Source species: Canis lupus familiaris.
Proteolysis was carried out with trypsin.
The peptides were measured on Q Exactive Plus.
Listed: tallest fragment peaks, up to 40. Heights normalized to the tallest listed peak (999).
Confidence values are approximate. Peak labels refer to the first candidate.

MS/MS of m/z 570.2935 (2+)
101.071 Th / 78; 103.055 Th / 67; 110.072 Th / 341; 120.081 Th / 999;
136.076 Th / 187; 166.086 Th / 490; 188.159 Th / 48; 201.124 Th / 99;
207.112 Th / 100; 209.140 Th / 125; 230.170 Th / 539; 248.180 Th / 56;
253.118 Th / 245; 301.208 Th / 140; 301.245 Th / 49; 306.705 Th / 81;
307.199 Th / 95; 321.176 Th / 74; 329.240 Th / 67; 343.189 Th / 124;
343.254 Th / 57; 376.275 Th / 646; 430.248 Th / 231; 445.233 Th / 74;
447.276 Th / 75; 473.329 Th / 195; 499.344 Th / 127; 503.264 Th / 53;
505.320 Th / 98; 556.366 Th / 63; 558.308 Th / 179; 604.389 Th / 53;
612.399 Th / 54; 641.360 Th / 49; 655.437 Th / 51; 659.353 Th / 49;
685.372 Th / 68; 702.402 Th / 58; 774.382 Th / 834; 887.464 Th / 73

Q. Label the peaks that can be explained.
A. 166.086 y1+ +F; 253.118 y2+ +S; 301.208 b1+ +[TMT6plex]-A; 430.248 b2+ +E; 558.308 b3+ +Q; 659.353 b4+ +T; 774.382 b5+ +D; 887.464 b6+ +L; 201.124 int. LS; 101.071 Q immonium; 120.081 F immonium; 230.170 tag ion

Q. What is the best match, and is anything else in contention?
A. [TMT6plex]-AEQTDLSF, near certain

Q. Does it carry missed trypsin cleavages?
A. None.

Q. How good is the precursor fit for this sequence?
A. The m/z calculates to 570.2927, so the error is +1.3 ppm.

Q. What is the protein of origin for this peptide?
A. Beta-2-microglobulin (B2M, A0A8C0TD81), residues 75 to 82.

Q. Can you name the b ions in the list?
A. b1, b2, b3, b4, b5 and b6.